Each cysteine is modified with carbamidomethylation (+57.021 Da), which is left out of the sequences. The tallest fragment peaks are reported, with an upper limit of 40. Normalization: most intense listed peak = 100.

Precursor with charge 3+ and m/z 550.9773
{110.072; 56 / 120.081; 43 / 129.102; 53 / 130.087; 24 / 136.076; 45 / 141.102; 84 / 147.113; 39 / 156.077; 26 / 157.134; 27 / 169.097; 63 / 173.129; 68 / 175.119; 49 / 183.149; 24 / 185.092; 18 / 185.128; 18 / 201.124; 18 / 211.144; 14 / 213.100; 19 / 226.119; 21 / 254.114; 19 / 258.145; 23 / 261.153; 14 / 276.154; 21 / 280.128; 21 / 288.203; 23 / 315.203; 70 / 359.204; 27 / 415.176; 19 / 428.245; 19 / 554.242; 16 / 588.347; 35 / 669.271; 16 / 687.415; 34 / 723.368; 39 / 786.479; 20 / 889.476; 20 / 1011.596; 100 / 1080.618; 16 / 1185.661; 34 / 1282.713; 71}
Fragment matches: 175.119 is y(1) +R, 359.204 is y(3) +PS, 588.347 is y(5) +TK, 687.415 is y(6) +V, 786.479 is y(7) +V, 1011.596 is y(9) +PQ, 1185.661 is y(11) +SS, 1282.713 is y(12) +P, 201.124 is b(2) +SL, 1080.618 is y(10)-H2O, 173.129 is a(2)
Candidate sequences:
- SLPAPSSPQVVTKPSR 99%
Modified residues: none
Theoretical neutral mass: 1649.9101 Da
Error: +0.0 ppm
Intensity explained: 35%
Taxon: Spodoptera frugiperda
Measured neutral mass: 1649.910 Da
Order taken from the database: S1-L2, P3-A4, P8-Q9, T12-K13, P14-S15

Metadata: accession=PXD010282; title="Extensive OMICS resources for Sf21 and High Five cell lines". Organisms in this study: Spodoptera frugiperda and Trichoplusia ni. Experimental condition: strain: Sf21; material: cells; extract: tryptic peptides, high pH reversed-phase prefractionated; method: MaxQuant Andromeda peak list, HCD FTMS. Protease for the digest: trypsin. Where isotope peaks gave a fragment's charge, it was converted to its singly charged m/z.